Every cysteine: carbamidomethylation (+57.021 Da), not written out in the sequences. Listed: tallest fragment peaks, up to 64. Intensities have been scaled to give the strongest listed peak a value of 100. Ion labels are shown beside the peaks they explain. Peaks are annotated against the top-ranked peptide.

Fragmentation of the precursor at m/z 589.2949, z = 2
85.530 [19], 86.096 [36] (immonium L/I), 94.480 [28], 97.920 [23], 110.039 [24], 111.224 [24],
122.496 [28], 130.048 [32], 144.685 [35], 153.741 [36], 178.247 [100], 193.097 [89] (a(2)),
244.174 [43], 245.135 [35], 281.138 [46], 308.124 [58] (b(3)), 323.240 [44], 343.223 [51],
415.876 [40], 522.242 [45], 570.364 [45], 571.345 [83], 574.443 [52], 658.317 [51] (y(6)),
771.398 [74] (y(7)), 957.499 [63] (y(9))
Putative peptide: GYSVLGDTHTK, fairly confident
Chemical formula: C51H80N14O18
Monoisotopic mass: 1176.5775 Da
Error: -1.9 ppm
Matched intensity: 31%
Cleavages seen: 4 of 10
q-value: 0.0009
Observed mass: 1176.575 Da

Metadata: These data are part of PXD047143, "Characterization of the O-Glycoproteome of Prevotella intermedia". Species: Prevotella intermedia ATCC 25611 = DSM 20706. The peptides result from digestion with trypsin. The experiment used Orbitrap Fusion Lumos as its mass spectrometer.